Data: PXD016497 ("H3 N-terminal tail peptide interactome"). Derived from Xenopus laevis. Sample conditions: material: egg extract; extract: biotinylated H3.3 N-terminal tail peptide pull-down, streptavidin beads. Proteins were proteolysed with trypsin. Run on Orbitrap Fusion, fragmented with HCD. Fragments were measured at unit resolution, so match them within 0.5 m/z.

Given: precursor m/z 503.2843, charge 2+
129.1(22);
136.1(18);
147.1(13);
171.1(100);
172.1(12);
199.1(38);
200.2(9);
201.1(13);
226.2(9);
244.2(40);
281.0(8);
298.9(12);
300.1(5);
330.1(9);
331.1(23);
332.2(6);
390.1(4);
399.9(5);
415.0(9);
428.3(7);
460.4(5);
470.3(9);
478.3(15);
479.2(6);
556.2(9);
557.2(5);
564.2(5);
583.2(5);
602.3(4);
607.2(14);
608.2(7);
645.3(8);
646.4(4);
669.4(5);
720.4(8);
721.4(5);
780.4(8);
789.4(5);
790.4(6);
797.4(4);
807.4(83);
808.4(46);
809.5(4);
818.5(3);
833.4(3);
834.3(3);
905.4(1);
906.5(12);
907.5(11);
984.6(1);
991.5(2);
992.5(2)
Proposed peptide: VVSLEFSPK
P(correct): 99%
Molecular formula: C47H76N10O14
Theoretical neutral mass: 1004.5542 Da
Matched intensity: 66%
Bond coverage: 8 of 8
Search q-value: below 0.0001
Neutral mass: 1004.554 Da
Residues whose order the peaks leave open: none
Assignments:
147.1: y1
244.2: y2
331.1: y3
478.3: y4
607.2: y5
720.4: y6
807.4: y7
906.5: y8
199.1: b2
129.1: y1-H2O
226.2: y2-H2O
789.4: y7-H2O
790.4: y7-NH3
171.1: a2
479.2: y4 isotope
721.4: y6 isotope
808.4: y7 isotope